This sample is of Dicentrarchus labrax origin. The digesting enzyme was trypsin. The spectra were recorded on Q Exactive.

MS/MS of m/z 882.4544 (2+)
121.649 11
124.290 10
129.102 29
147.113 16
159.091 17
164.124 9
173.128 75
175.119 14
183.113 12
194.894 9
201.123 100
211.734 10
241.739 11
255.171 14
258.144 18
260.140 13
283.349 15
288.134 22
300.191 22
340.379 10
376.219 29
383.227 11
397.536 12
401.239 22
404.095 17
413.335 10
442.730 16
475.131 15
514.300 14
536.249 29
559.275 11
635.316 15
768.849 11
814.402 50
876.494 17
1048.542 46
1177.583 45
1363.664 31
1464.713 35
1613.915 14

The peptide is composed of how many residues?
15 residues long.

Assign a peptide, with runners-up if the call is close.
SLVTWEGDKLVC(+57.02)TQK
Assignment confidence: 0.99

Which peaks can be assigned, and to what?
147.113 (y1) | 376.219 (y3) | 536.249 (y4) | 635.316 (y5) | 876.494 (y7) | 1048.542 (y9) | 1177.583 (y10) | 1363.664 (y11) | 1464.713 (y12) | 201.123 (b2) | 300.191 (b3) | 401.239 (b4) | 129.102 (y1-H2O) | 258.144 (y2-NH3) | 183.113 (b2-H2O) | 383.227 (b4-H2O) | 173.128 (a2) | 260.140 (internal TW-CO) | 288.134 (internal TW) | 159.091 (imm(W))

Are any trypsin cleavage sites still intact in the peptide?
The missed-cleavage count is 1, with no cut after K9.